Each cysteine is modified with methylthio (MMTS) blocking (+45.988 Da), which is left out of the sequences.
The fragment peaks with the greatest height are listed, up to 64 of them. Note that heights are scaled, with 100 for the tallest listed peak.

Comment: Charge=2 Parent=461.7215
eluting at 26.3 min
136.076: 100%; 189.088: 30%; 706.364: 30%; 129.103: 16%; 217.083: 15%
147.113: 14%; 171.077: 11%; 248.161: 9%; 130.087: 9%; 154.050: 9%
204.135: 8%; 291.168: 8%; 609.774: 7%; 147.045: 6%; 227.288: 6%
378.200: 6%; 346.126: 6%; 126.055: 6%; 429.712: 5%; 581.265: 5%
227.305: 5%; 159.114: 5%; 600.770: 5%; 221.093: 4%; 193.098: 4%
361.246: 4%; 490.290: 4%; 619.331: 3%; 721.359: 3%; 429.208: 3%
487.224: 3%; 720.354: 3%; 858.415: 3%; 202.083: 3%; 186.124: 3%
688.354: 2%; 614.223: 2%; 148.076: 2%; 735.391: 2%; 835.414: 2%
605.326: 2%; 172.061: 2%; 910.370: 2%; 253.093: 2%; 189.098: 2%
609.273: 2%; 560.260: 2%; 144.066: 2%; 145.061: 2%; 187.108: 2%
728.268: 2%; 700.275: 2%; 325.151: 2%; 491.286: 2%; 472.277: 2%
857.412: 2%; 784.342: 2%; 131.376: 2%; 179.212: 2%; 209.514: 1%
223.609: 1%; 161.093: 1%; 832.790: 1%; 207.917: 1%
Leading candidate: SESEELTK, 99%
Formula: C37H63N9O18
Precursor mass error: -0.7 ppm
Matched intensity: 35%
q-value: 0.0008
Peaks accounted for:
  129.103 y1-H2O
  130.087 y1-NH3
  147.113 y1
  189.088 a2
  217.083 b2
  248.161 y2
  346.126 internal ESE
  361.246 y3
  472.277 y4-H2O
  490.290 y4
  619.331 y5
  688.354 y6-H2O
  706.364 y6
  835.414 y7

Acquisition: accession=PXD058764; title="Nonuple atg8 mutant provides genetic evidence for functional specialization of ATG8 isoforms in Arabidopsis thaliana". The sample material stems from Arabidopsis thaliana. Recorded for this sample: strain: Col-0; material: seedlings, 7-day-old; extract: streptavidin pull-down of biotinylated proteins, on-bead trypsin digest. The proteins had been digested by trypsin. MS/MS on Orbitrap Exploris 480, fragmentation by HCD.